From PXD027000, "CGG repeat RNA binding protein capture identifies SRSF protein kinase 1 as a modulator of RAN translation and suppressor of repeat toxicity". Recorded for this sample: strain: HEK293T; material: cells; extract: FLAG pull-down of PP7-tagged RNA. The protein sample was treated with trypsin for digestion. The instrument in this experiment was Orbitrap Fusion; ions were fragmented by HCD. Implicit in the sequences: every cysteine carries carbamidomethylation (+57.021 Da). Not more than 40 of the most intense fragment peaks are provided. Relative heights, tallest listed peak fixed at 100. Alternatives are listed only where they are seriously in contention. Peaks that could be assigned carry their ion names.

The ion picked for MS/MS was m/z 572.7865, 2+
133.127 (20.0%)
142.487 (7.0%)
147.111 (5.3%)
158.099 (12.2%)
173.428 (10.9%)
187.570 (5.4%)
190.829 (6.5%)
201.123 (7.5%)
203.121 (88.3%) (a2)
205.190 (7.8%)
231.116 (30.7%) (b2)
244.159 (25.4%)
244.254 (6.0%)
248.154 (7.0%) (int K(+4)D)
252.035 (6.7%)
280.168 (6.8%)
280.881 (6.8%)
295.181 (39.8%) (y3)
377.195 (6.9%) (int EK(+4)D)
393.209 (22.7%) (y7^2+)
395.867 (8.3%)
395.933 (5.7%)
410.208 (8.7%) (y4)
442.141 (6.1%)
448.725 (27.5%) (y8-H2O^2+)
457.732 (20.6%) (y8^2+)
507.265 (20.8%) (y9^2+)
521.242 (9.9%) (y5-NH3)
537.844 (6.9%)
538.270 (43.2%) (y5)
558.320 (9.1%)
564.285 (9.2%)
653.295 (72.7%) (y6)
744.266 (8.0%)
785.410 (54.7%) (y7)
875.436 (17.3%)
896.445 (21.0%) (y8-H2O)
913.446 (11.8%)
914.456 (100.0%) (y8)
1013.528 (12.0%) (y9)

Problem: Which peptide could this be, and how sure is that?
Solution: MVEK(+4)DQDGGR(+6) (confidence 99%)

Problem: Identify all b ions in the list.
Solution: b2.

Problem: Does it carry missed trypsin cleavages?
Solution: No site was missed.

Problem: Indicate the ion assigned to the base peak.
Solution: The signal at m/z 914.456 corresponds to y8, namely the last 8 residues (EKDQDGGR), charge 1+.

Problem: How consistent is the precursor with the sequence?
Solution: Referenced to the computed m/z of 572.7867, the error is -0.3 ppm.